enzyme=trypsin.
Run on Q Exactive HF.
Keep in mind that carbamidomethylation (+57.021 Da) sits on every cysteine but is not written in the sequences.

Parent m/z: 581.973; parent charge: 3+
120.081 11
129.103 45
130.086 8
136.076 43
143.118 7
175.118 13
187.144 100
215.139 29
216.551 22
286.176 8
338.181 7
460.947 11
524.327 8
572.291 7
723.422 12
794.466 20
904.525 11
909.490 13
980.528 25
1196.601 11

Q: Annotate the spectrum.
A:
175.118  y_1
524.327  y_4
723.422  y_6
794.466  y_7
909.490  y_8
980.528  y_9
1196.601  y_11
215.139  b_2
286.176  b_3
187.144  a_2
136.076  Imm-Y

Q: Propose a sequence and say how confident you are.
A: TIAVYSEADAQALHVR
Certainty: 99%
Other possibilities: none

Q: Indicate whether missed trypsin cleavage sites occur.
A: No missed cleavages.

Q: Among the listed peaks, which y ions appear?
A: y1, y4, y6, y7, y8, y9 and y11.

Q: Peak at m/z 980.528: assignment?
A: Peak at m/z 980.528, assigned y_9: the last 9 residues (ADAQALHVR), charge 1+.

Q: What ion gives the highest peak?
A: The m/z 187.144 peak is a_2, meaning the first 2 residues (TI), charge 1+, minus CO.